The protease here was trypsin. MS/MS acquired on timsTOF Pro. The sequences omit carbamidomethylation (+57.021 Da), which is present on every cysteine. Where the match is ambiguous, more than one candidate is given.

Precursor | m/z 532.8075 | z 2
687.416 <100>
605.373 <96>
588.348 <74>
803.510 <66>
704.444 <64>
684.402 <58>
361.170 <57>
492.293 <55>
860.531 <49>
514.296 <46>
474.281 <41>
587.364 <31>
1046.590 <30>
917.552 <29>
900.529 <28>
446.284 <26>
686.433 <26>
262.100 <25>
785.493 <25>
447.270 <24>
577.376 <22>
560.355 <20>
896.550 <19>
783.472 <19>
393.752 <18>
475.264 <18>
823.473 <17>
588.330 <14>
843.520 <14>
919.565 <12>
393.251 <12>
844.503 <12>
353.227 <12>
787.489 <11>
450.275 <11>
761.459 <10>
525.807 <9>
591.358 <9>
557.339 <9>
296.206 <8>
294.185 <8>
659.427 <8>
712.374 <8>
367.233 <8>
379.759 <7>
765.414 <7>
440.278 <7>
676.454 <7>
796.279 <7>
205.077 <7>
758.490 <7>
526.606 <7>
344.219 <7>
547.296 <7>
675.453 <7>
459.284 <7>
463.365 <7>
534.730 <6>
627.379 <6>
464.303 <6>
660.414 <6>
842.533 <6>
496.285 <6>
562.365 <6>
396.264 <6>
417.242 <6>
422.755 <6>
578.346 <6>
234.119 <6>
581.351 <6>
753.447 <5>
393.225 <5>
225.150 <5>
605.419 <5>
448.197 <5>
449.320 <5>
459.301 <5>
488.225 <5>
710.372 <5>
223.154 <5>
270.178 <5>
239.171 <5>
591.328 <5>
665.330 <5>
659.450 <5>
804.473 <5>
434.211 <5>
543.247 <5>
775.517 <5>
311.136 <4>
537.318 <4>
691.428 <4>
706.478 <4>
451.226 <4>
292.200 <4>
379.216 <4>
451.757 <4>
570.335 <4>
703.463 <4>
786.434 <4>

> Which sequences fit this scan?
1. QLLHIVVGGE, probability 99%

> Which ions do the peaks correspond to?
y(3) 262.100
b(5)-H2O++ 294.185
b(6)-NH3++ 344.219
y(4) 361.170
b(7)-H2O++ 393.251
b(7)-NH3++ 393.752
b(9)-H2O++ 450.275
b(9)++ 459.284
b(4)-H2O 474.281
b(4)-NH3 475.264
b(4) 492.293
a(5) 577.376
b(5)-H2O 587.364
b(5)-NH3 588.348
b(5) 605.373
b(6)-H2O 686.433
b(6)-NH3 687.416
b(6) 704.444
y(7) 710.372
a(7) 775.517
b(7)-H2O 785.493
b(7) 803.510
y(8) 823.473
b(8)-H2O 842.533
b(8)-NH3 843.520
b(8) 860.531
b(9)-NH3 900.529
b(9) 917.552

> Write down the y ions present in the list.
y3, y4, y7 and y8.